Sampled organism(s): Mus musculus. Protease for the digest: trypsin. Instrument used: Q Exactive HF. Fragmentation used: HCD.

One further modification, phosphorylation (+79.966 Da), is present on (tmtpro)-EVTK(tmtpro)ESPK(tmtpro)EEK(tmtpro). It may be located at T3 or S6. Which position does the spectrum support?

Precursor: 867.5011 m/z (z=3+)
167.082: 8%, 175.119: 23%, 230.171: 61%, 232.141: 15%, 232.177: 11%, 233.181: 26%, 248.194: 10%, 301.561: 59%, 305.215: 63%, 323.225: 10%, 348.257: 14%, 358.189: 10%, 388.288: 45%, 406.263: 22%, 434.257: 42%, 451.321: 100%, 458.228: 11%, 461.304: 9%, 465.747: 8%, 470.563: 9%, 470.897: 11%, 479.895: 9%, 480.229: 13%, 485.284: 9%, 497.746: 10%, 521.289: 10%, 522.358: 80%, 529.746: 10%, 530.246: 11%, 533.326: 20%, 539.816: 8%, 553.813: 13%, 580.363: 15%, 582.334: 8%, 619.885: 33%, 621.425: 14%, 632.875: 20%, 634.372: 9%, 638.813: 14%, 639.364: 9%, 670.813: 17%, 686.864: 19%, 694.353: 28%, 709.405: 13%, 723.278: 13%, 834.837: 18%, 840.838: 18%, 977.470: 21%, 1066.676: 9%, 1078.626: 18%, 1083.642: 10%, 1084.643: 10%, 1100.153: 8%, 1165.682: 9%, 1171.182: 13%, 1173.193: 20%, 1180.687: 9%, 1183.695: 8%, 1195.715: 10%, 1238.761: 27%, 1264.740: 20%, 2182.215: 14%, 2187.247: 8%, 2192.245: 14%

The position is S6, as in (tmtpro)-EVTK(tmtpro)ES(ph)PK(tmtpro)EEK(tmtpro). The site that agrees with b3 at 634.372, b4 at 1066.676 and b5 at 1195.715 is S6 and not T3.

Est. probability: 90%
Fragment matches: 305.215 -> cleaved tag; 406.263 -> a1; 434.257 -> b1; 451.321 -> y1; 533.326 -> b2; 580.363 -> y2; 619.885 -> y5^2; 632.875 -> b6-H3PO4^2; 634.372 -> b3; 709.405 -> y3; 834.837 -> prec-H3PO4^3; 1066.676 -> b4; 1195.715 -> b5; 1238.761 -> y5; 1264.740 -> b6-H3PO4